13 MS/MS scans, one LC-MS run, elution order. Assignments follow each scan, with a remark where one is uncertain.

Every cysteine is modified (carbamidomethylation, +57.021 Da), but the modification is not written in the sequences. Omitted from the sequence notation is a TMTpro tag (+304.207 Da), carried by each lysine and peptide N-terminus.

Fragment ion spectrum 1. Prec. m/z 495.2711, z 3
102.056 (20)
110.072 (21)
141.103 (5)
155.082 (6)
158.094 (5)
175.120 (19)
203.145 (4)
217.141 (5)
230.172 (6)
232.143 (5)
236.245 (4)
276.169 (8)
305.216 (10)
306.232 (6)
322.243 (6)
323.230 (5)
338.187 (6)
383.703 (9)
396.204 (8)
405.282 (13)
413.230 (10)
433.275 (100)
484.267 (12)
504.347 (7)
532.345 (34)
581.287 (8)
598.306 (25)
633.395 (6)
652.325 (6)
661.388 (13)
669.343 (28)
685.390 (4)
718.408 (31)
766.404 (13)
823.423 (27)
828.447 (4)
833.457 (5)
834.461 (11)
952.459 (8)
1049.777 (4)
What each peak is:
102.056 immonium E
110.072 immonium H
155.082 internal-GP
158.094 y1-NH3
175.120 y1
276.169 y2
305.216 cleaved tag
383.703 y7(2+)
396.204 y3-NH3
405.282 a1
413.230 y3
433.275 b1
484.267 y4
504.347 a2
532.345 b2
581.287 y5-NH3
598.306 y5
633.395 a3
652.325 y6-NH3
661.388 b3
669.343 y6
718.408 b4
766.404 y7
823.423 y8
952.459 y9
Proposed sequence: QVEGPANAHTR, probability 0.99
Calculated mass: 1482.7864 Da; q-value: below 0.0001; Precursor neutral mass: 1482.791 Da

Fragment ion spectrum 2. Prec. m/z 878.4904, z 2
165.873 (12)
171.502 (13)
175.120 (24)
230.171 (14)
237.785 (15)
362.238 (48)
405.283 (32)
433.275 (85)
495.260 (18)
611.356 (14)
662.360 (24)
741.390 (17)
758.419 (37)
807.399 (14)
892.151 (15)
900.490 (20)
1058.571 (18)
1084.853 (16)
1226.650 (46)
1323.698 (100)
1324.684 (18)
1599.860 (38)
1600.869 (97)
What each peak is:
175.120 y1
362.238 b1
405.283 a2
433.275 b2
495.260 internal-PPASAA
662.360 y15(2+)
741.390 y8-NH3
758.419 y8
900.490 y10
1058.571 y12
1226.650 y14
1323.698 y15
Proposed sequence: GAPPASAAAPASGASLR, probability 0.90
Calculated mass: 1754.9600 Da; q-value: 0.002; Precursor neutral mass: 1754.966 Da

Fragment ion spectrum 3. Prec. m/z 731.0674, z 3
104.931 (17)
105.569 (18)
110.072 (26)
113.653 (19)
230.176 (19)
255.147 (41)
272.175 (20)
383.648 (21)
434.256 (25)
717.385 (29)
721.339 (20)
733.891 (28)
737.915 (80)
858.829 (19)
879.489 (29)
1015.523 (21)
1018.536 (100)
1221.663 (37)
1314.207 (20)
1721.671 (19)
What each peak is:
255.147 y2-NH3
272.175 y2
434.256 b1
717.385 b4
733.891 b12(2+)
737.915 y15(2+)
879.489 y18(2+)
1221.663 y13
Proposed sequence: EGPEPRPEGAAAAAPTLPR, probability 0.90
Calculated mass: 2190.1718 Da; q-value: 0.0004; Precursor neutral mass: 2190.180 Da

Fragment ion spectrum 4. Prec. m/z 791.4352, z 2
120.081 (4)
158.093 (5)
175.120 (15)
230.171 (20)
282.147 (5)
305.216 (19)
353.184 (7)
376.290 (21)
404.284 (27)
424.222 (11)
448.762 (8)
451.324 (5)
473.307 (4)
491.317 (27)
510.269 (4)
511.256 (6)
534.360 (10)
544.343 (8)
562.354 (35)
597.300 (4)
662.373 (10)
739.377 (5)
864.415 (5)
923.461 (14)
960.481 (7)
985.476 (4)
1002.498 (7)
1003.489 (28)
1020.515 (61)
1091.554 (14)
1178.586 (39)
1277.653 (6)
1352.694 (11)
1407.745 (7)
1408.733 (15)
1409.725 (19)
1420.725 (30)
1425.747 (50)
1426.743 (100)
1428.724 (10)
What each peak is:
120.081 immonium F
158.093 y1-NH3
175.120 y1
282.147 internal-PPS
305.216 cleaved tag
353.184 internal-SAPP
376.290 a1
404.284 b1
424.222 internal-PPSAA
473.307 b2-H2O
491.317 b2
510.269 y4
511.256 internal-PPSAAS
534.360 a3
544.343 b3-H2O
562.354 b3
597.300 y5
739.377 y7
923.461 y9
1002.498 y10-H2O
1003.489 y10-NH3
1020.515 y10
1091.554 y11
1178.586 y12
1407.745 b12
Proposed sequence: VSAPPSAASTFSR, probability 0.99
Calculated mass: 1580.8483 Da; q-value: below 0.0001; Precursor neutral mass: 1580.856 Da

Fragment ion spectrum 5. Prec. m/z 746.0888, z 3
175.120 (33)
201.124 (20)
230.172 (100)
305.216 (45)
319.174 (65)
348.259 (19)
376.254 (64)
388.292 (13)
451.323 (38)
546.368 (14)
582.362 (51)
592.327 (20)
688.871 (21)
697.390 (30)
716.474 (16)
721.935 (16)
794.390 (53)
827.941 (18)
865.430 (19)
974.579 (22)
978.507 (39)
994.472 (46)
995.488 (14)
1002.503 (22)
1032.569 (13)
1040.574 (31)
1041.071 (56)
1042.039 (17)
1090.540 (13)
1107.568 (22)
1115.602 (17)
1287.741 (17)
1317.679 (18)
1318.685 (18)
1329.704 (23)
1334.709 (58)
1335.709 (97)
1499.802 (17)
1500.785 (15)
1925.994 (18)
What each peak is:
305.216 cleaved tag
348.259 a1
376.254 b1
451.323 y1
582.362 y2
592.327 b3
697.390 y3
721.935 y7(2+)
794.390 b5
827.941 b10(2+)
865.430 b6
994.472 b7
1107.568 b8
Proposed sequence: ASESDAEIKDMK, probability 0.99
Calculated mass: 2235.2238 Da; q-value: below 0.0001; Precursor neutral mass: 2235.245 Da

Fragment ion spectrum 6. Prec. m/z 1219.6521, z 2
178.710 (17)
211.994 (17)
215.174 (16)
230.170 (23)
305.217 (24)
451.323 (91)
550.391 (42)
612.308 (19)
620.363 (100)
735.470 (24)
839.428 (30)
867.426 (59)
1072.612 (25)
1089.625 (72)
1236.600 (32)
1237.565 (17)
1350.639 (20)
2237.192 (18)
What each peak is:
305.217 cleaved tag
451.323 y1
550.391 y2
620.363 b3
735.470 y4
839.428 a5
867.426 b5
1072.612 y7-NH3
1089.625 y7
1236.600 b9
Proposed sequence: SLDSCPSQGLPQEGQVK, probability 0.90
Calculated mass: 2437.2768 Da; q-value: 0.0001; Precursor neutral mass: 2437.290 Da

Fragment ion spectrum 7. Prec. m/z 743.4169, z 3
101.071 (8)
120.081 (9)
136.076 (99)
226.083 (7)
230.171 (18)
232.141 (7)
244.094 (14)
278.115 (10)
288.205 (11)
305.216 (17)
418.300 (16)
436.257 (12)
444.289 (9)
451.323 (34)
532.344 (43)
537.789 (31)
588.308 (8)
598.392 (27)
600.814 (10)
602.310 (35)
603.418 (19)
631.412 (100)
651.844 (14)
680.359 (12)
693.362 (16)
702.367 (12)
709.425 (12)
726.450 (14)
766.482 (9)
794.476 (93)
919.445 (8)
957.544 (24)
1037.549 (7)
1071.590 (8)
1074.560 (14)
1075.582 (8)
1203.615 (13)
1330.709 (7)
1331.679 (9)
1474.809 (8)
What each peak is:
101.071 immonium Q
120.081 immonium F
305.216 cleaved tag
451.323 y1
537.789 b6(2+)
598.392 y2
602.310 b7(2+)
651.844 b8(2+)
693.362 b9-H2O(2+)
702.367 b9(2+)
709.425 y3-NH3
726.450 y3
1203.615 b7
Proposed sequence: RPQSWDEVTVQFK, probability 0.99
Calculated mass: 2227.2246 Da; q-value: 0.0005; Precursor neutral mass: 2227.229 Da

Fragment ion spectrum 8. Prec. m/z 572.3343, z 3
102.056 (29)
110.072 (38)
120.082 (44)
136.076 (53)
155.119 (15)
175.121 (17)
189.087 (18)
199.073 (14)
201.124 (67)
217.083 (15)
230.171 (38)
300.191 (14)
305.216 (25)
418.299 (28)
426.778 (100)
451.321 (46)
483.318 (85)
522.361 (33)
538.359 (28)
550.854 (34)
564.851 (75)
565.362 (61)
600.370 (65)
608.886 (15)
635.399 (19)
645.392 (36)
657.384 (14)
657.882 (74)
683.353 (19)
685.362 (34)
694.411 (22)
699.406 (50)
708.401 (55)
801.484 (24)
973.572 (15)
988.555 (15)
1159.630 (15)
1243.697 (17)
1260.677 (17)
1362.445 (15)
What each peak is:
102.056 immonium E
120.082 immonium F
305.216 cleaved tag
418.299 b1
451.321 y1
538.359 y2
565.362 b2
635.399 y3
1159.630 b8-H2O
Proposed sequence: LFLSGEEPSK, probability 0.98
Calculated mass: 1713.9798 Da; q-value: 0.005; Precursor neutral mass: 1713.981 Da

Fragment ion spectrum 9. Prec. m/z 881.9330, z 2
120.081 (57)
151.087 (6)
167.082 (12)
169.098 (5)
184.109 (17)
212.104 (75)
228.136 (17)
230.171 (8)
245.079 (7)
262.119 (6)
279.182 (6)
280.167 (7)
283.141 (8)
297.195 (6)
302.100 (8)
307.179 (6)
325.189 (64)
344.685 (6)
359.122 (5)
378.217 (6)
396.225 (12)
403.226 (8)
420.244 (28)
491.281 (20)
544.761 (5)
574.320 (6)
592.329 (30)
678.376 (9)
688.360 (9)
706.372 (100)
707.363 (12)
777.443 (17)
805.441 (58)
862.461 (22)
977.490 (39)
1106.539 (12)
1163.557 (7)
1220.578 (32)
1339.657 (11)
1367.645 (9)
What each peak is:
1163.557 b7
1220.578 b8
Proposed sequence: GLYCDYSGDRPR, probability 0.60
Precursor neutral mass: 1761.851 Da

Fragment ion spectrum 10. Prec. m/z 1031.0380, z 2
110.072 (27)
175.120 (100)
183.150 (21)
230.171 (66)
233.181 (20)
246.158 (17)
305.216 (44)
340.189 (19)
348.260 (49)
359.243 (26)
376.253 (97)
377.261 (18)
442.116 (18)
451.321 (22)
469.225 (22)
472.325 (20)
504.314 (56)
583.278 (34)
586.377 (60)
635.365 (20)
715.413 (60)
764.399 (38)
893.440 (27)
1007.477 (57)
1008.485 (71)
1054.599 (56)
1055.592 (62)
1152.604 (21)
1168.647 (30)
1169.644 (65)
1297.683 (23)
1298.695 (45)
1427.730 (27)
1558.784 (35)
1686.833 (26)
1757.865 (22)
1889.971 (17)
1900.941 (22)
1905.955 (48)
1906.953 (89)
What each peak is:
175.120 y1
246.158 y2
305.216 cleaved tag
340.189 internal-PLE
348.260 a1
359.243 y3
376.253 b1
472.325 y4
504.314 b2
583.278 internal-PLEEN
586.377 y5
715.413 y6
764.399 b4
893.440 b5
1007.477 b6
1008.485 b6 iso1
1054.599 y9
1168.647 y10
1297.683 y11
Proposed sequence: AQMEENPLEENILAR, probability 0.99
Calculated mass: 2060.0533 Da; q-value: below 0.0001; Precursor neutral mass: 2060.061 Da

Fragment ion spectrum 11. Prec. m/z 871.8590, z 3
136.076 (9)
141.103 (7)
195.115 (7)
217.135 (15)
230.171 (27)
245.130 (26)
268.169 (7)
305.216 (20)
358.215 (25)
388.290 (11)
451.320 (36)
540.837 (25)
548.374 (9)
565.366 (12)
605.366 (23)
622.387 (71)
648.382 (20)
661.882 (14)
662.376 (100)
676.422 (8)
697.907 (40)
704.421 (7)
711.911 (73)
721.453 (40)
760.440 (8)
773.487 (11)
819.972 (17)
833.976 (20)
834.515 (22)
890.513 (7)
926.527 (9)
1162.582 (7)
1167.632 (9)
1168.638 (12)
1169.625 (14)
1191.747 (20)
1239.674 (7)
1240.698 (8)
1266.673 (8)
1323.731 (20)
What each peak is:
217.135 internal-PF-CO
245.130 internal-PF
305.216 cleaved tag
358.215 internal-PFL
451.320 y1
540.837 b4(2+)
565.366 y2
605.366 y3-NH3
622.387 y3
662.376 b6(2+)
704.421 y4-NH3
711.911 b7(2+)
721.453 y4
760.440 b8(2+)
833.976 b9(2+)
890.513 b10(2+)
1191.747 y8
1323.731 b6
Proposed sequence: VKEDENVPFLLVGNK, probability 0.99
Calculated mass: 2612.5359 Da; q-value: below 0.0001; Precursor neutral mass: 2612.555 Da

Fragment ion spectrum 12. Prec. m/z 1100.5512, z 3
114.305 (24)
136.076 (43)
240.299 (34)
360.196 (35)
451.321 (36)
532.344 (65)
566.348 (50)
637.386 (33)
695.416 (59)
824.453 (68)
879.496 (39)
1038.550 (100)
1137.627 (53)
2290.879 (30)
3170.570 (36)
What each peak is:
136.076 immonium Y
360.196 internal-YPV
451.321 y1
532.344 b3
566.348 y2
637.386 y3
695.416 b4
824.453 b5
879.496 y5
1038.550 b7
1137.627 b8
Proposed sequence: GGLYEVDVTQGECYPVYWNQADK, probability 0.90
Calculated mass: 3298.6102 Da; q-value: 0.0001; Precursor neutral mass: 3298.632 Da

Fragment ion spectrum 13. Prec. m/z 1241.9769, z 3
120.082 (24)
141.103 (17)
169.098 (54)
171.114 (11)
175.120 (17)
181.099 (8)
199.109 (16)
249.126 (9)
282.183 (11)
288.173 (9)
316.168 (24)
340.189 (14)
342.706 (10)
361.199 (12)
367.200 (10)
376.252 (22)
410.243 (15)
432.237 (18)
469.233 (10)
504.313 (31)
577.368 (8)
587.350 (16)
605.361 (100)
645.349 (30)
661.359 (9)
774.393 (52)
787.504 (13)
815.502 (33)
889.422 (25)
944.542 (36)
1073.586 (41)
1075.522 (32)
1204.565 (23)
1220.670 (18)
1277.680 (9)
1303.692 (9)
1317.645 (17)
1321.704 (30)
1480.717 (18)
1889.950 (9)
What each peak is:
120.082 immonium F
141.103 internal-PA-CO
169.098 internal-PA
171.114 internal-VA
175.120 y1
181.099 internal-TP-H2O
199.109 internal-TP
249.126 internal-FT
282.183 internal-PAL
316.168 internal-PAF
340.189 internal-PIE
361.199 y2
367.200 internal-PTPA
376.252 b1
410.243 internal-PALQ
432.237 y3
469.233 internal-PIEE
504.313 b2
577.368 a3
587.350 b3-H2O
605.361 b3
645.349 y6
774.393 y7
787.504 a5
815.502 b5
889.422 y8
944.542 b6
1073.586 b7
1075.522 y10
1204.565 y11
1303.692 b9-H2O
1317.645 y12
1321.704 b9
1480.717 y13
1889.950 y17
Proposed sequence: AQTPIEEFTPTPAFPALQYLESVDEGGVAWR, probability 0.99
Calculated mass: 3722.8793 Da; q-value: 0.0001; Precursor neutral mass: 3722.909 Da

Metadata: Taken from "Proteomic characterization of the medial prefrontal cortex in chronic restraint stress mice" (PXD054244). The sample analysed here came from Mus musculus. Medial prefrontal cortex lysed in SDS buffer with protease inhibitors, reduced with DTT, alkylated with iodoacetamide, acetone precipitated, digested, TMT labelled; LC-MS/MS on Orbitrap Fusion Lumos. Sample details: material: medial prefrontal cortex. The protease here was trypsin. Recorded on Orbitrap Fusion Lumos.